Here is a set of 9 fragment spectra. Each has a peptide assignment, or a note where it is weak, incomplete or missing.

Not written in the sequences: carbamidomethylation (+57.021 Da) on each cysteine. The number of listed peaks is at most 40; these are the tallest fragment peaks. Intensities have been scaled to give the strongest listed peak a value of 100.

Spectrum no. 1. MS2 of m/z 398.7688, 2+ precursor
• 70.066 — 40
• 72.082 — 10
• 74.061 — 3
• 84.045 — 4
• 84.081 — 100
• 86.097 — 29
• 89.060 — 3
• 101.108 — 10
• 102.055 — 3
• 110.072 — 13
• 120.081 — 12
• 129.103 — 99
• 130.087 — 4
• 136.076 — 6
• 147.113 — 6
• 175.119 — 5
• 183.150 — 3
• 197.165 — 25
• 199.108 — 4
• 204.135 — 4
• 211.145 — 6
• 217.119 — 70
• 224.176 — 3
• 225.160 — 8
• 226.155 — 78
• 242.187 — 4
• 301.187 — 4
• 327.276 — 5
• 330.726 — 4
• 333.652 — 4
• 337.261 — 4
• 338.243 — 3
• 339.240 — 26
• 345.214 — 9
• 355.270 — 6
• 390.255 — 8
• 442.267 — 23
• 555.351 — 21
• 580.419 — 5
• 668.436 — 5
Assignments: 147.113: y1+, 555.351: y5+, 668.436: y6+, 242.187: b2+, 129.103: y1-H2O+, 130.087: y1-NH3+, 226.155: y2-H2O+, 339.240: y3-H2O+, 224.176: b2-H2O+, 225.160: b2-NH3+, 101.108: a1+, 390.255: prec-NH3++, 70.066: P immonium, 74.061: T immonium, 84.081: K-NH3 immonium, 86.097: L/I immonium
Candidates, best first:
  KLTPLPK - 45%
Neutral mass: 795.523 Da

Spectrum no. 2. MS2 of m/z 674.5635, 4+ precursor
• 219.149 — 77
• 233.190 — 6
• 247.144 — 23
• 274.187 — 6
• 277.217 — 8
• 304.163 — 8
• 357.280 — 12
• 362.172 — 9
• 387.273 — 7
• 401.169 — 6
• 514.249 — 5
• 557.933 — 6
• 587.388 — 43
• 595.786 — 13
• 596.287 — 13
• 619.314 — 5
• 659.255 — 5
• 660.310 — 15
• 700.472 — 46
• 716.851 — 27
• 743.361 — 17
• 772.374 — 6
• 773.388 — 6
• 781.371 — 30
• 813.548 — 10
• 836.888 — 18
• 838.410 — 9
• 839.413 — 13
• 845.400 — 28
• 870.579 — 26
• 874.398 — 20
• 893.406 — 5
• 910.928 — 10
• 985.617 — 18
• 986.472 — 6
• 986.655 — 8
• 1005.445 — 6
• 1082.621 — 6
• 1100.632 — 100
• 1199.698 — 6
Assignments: no assignments
Candidates, best first: none found
Neutral mass: 2694.225 Da

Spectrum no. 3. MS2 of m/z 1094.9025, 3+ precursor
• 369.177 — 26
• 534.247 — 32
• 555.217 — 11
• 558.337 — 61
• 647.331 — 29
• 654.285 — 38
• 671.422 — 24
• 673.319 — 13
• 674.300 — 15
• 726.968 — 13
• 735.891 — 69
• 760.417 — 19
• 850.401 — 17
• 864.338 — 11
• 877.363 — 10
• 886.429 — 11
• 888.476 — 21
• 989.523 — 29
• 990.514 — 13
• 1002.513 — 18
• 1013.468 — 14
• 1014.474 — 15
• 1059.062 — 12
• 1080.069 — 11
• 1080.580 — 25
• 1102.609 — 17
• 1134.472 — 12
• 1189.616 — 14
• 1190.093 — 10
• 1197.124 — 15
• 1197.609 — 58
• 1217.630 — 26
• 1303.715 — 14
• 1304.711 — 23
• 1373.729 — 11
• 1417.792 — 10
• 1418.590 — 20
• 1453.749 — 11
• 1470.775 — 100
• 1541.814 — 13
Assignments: no assignments
Candidates, best first: unknown
Neutral mass: 3281.686 Da

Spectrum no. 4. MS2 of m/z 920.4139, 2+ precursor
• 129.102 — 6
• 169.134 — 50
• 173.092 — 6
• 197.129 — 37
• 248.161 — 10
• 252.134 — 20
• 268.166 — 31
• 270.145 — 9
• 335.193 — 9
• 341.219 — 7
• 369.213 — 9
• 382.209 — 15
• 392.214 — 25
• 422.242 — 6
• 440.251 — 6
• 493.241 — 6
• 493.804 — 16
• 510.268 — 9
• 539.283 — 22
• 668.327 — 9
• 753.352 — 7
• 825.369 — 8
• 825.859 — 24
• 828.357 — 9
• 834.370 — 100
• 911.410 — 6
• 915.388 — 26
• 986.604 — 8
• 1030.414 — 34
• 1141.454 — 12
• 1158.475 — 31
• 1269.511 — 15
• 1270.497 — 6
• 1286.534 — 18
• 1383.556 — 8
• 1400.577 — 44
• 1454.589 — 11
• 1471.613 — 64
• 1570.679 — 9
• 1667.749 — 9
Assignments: no assignments
Candidates, best first: no confident match
Neutral mass: 1838.813 Da

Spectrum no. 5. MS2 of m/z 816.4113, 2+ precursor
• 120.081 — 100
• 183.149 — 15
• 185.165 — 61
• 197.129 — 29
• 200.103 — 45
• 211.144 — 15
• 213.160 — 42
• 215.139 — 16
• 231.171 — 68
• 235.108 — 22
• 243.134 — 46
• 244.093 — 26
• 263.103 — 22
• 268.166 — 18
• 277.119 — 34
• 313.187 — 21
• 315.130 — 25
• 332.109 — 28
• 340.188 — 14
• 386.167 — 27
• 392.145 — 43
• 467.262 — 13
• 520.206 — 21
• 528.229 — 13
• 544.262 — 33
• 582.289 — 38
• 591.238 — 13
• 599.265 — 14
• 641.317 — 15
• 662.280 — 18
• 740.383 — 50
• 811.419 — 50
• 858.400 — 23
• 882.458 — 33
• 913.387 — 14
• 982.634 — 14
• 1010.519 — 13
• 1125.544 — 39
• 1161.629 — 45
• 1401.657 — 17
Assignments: no assignments
Candidates, best first: unknown
Neutral mass: 1630.808 Da

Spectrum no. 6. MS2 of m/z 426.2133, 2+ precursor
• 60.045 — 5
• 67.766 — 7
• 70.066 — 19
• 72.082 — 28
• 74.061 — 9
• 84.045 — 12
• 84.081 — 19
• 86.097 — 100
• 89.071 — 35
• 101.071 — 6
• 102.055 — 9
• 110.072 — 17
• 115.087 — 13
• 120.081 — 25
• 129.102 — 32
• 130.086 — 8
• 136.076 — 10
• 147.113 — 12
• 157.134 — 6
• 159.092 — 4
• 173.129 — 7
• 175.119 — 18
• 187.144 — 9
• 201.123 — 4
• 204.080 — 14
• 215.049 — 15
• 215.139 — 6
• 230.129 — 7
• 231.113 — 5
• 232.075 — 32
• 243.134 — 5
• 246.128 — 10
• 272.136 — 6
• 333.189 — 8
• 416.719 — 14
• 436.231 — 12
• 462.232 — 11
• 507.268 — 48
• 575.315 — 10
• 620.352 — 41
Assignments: 175.119: y1+, 436.231: y3+, 507.268: y4+, 620.352: y5+, 232.075: b2+, 272.136: y2-NH3+, 204.080: a2+, 86.097: L/I immonium, 120.081: F immonium
Candidates, best first:
  ACIAFNR - 80%
Neutral mass: 850.412 Da

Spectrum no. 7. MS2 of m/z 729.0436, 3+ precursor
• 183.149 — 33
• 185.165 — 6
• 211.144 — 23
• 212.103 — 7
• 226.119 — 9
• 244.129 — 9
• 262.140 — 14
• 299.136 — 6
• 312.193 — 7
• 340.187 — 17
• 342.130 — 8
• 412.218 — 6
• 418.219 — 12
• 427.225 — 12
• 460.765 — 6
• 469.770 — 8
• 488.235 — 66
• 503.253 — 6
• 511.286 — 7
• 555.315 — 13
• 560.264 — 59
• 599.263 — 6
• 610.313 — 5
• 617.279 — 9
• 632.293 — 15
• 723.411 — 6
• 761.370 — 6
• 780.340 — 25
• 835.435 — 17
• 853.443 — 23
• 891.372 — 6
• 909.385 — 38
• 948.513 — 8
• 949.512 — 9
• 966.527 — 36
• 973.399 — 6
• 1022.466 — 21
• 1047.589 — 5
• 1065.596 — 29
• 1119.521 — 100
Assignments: no assignments
Candidates, best first: no reliable match
Neutral mass: 2184.109 Da

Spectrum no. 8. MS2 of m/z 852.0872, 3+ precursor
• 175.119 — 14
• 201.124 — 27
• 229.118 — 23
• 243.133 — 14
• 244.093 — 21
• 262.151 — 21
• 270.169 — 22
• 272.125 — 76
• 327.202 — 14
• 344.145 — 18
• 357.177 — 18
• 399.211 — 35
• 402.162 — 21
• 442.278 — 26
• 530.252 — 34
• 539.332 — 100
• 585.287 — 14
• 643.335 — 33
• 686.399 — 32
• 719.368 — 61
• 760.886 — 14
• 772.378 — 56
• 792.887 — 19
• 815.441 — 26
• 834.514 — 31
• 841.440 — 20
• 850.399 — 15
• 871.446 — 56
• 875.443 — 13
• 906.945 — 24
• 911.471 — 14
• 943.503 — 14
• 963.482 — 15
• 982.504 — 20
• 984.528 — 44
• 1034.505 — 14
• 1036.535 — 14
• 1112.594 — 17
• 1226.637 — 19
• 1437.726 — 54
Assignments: no assignments
Candidates, best first: no confident match
Neutral mass: 2553.240 Da

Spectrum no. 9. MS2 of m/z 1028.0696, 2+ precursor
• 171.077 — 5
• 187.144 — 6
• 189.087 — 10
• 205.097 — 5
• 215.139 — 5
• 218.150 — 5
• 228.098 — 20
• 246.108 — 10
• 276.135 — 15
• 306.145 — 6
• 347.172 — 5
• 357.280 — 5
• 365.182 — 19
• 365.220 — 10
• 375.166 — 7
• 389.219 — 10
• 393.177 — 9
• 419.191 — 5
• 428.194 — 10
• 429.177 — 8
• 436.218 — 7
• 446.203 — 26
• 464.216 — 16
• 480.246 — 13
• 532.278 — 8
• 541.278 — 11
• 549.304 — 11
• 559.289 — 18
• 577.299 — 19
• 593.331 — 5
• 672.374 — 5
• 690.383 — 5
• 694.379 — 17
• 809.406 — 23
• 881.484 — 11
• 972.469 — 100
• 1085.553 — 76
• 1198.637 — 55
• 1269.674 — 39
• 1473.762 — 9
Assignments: no assignments
Candidates, best first: unknown
Neutral mass: 2054.125 Da

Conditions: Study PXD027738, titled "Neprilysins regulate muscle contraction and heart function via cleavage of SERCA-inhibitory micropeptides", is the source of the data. The biological source of the sample is Drosophila melanogaster. The study asks how the Drosophila endopeptidase Neprilysin 4 (Nep4) regulates SERCA-inhibitory Sarcolamban micropeptides, and through them muscle contraction and heart function. In this dataset, anti-GFP pull-downs from third instar larvae expressing GFP-tagged Nep4 in muscle were run to find interaction partners. Label-free quantification was planned against GFP-only control genotypes. Larval homogenates in DDM lysis buffer; anti-GFP MicroBead pull-down; on-column reduction, alkylation and trypsin/LysC digestion; nano-RP C18 LC, 60 min gradient; Q Exactive Plus Orbitrap with HCD; label-free quantification. The sample: material: third instar larvae; genotype: mef2-Gal4 > UAS-Nep4A::roGFP (muscle overexpression of GFP-tagged Nep4); treatment: bait: Nep4A::roGFP; extract: anti-GFP pull-down, on-bead tryptic digest. The protein sample was treated with trypsin for digestion.